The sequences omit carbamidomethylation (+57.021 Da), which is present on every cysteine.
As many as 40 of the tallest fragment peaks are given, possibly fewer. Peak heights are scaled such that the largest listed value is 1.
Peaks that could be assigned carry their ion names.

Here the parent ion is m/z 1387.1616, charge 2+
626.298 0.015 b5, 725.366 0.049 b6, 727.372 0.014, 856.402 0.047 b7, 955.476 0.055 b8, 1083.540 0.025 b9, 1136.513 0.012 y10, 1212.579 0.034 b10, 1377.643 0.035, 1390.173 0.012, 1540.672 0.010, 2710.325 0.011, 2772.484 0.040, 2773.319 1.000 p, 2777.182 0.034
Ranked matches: {"FLYMAVMVQEPTGGITQEAEM(+15.99)ANVK": 0.90}
Molecular formula: C121H193N29O39S3
Calculated mass: 2772.3173 Da
Error: -3.1 ppm
Observed mass: 2772.309 Da

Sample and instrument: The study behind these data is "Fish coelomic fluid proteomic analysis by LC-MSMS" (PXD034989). Protease: trypsin. Spectra from timsTOF Pro.